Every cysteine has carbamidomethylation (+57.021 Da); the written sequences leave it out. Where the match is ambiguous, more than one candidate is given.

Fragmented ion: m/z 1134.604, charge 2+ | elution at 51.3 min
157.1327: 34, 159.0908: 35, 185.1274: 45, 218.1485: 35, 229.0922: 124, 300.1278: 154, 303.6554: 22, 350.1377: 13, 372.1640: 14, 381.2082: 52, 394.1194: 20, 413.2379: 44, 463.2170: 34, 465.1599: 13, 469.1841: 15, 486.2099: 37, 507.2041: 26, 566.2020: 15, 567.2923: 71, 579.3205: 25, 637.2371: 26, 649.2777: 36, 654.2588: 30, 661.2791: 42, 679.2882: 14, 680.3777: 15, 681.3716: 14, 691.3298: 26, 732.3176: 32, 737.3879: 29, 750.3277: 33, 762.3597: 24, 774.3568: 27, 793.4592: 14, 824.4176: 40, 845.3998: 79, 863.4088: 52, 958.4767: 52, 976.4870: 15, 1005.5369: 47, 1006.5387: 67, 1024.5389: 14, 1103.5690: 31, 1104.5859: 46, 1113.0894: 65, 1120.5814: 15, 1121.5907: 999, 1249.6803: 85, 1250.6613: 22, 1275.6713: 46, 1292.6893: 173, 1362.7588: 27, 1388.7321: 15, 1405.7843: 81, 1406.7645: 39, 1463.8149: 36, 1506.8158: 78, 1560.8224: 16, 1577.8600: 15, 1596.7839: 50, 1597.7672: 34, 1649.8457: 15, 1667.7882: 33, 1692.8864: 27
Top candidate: ALIDYDATLK[Carbamyl]PSLSSAGFVTR
Estimated probability: 90%
Mods: carbamylation on K10 | Molecular formula: C101H162N26O33 | Theoretical neutral mass: 2267.1798 Da | Order taken from the database: A1-L2, I3-D4, S12-L13, S15-A16, G17-R21
Fragment assignments:
157.1327	a2
185.1274	b2
394.1194	DYD internal
413.2379	b4
465.1599	DYDA internal
507.2041	IDYD internal
579.3205	y5
691.3298	b6
737.3879	y7
762.3597	b7
824.4176	y8
845.3998	b8-H2O
863.4088	b8
958.4767	b9-H2O
976.4870	b9
1006.5387	y10-H2O
1024.5389	y10
1103.5690	y11-H2O
1121.5907	y11
1275.6713	y12-NH3
1292.6893	y12
1388.7321	y13-NH3
1405.7843	y13
1506.8158	y14
1560.8224	y15-NH3
1577.8600	y15
1692.8864	y16

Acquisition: Taxon: Burkholderia sp. H5.7(2011). Recorded for this sample: strain: SRS-46; genome: SAMN08567954; material: cells; treatment: untreated (no uranium); dose: 0 µM uranium; time: 1 day; medium: 4 M medium with 0.04% yeast extract. Protease for the digest: trypsin. Measurements were performed with Q Exactive as the instrument.